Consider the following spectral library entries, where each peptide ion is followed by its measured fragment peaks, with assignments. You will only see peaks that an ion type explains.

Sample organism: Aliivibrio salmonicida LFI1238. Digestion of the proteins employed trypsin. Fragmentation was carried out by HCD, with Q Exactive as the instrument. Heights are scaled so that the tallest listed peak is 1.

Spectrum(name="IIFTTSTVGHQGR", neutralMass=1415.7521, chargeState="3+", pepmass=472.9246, msms={
    110.0714: (0.05, "imm. H"),
    120.0809: (0.45, "imm. F"),
    129.1023: (0.08, "internal VG-CO"),
    157.0970: (0.06, "internal VG"),
    175.1187: (0.09, "y1"),
    185.0918: (0.05, "internal TT-H2O"),
    199.1803: (1.00, "a2"),
    203.1026: (0.05, "internal TT"),
    221.1281: (0.21, "internal FT-CO"),
    227.1751: (0.23, "b2"),
    231.1124: (0.13, "internal FT-H2O"),
    232.1402: (0.08, "y2"),
    233.1645: (0.06, "internal IF-CO"),
    249.1226: (0.10, "internal FT"),
    261.1597: (0.05, "internal IF"),
    327.1779: (0.05, "y6++"),
    360.1982: (0.09, "y3"),
    377.7009: (0.06, "y7++"),
    421.2168: (0.10, "y8++"),
    462.7355: (0.05, "y9-H2O++"),
    497.2575: (0.11, "y4"),
    522.2649: (0.12, "y10++"),
    554.2788: (0.39, "y5"),
    595.7986: (0.11, "y11++"),
    653.3466: (0.18, "y6"),
    754.3942: (0.15, "y7"),
    841.4268: (0.19, "y8"),
    942.4734: (0.16, "y9"),
    1043.5187: (0.05, "y10")
})
ID confidence: confident